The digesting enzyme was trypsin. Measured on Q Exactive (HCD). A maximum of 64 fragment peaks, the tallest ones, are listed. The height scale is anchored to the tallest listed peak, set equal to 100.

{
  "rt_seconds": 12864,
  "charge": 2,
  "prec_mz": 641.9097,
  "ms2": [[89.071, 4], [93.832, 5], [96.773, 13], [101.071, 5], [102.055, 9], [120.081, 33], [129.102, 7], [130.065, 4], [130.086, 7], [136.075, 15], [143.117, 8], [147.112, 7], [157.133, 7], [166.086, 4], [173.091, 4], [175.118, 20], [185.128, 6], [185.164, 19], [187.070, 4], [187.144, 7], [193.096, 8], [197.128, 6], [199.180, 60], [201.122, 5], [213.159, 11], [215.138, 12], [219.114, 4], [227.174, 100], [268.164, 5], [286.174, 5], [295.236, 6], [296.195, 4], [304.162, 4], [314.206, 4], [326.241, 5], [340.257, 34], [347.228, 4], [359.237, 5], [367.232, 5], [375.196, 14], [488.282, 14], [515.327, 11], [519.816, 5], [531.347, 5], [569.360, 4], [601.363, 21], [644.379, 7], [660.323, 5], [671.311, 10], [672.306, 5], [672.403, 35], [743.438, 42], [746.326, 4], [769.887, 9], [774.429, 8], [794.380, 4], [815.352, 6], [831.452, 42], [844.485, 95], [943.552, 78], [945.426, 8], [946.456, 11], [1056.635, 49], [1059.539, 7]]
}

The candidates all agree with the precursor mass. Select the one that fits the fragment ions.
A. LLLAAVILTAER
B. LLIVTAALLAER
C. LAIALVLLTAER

Selected: B, LLIVTAALLAER.

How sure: almost certain
Ions assigned: 102.055 is immonium E, 157.133 is internal AL-28, 173.091 is internal TA, 175.118 is y(1), 185.128 is internal AL, 185.164 is internal IV-28, 199.180 is a(2), 201.122 is internal VT, 213.159 is internal IV, 227.174 is b(2), 296.195 is internal IVT-18, 304.162 is y(2), 314.206 is internal IVT, 326.241 is internal LIV, 340.257 is b(3), 375.196 is y(3), 488.282 is y(4), 519.816 is y(10)-18^2, 601.363 is y(5), 672.403 is y(6), 743.438 is y(7), 844.485 is y(8), 943.552 is y(9), 1056.635 is y(10)